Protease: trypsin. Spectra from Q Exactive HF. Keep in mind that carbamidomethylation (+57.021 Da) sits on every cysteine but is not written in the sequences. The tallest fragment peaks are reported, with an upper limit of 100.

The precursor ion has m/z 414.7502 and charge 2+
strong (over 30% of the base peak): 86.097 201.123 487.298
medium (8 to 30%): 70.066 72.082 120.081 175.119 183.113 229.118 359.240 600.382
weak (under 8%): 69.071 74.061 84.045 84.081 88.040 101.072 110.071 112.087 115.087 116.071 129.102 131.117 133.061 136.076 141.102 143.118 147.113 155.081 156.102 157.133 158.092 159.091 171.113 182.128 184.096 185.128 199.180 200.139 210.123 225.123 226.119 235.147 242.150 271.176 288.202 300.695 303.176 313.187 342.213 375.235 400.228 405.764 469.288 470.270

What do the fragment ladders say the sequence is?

Given a precursor m/z of 414.7502 and a charge of 2+, the neutral mass equals 827.486 Da.

y series (read from the C-terminus; start 19.018, water plus a proton):
y1 175.119: +156.101 = R
y2 288.202: +113.083 = L/I
y3 359.240: +71.038 = A
y4 487.298: +128.058 = Q
y5 600.382: +113.084 = L/I
The last y ion falls 228.11 short of MH+, which corresponds to tentatively D + L/I, or E + V, or M + P, order unknown

Reading, N- to C-terminus: (228.11 Da)LQALR (unresolved stretches are given as masses). I and L are not distinguished.

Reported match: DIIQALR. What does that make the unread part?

Gap 228.11 -> DI (228.111)
Total: 827.487 Da calculated, 827.486 Da from the precursor.

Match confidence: confident, 99%
Ions assigned: 201.12 -> a2; 86.10 -> Imm-L/I; 487.30 -> y4; 600.38 -> y5; 175.12 -> y1; 229.12 -> b2; 359.24 -> y3; 88.04 -> a1; 242.15 -> internal-IQ; 158.09 -> y1-17; 84.05 -> Imm-Q-17; 271.18 -> y2-17; 313.19 -> internal-IQA; 101.07 -> Imm-Q; 469.29 -> y4-18; 288.20 -> y2; 342.21 -> y3-17; 157.13 -> internal-AL-28; 112.09 -> Imm-R-17; 300.70 -> y5(2+); 185.13 -> internal-AL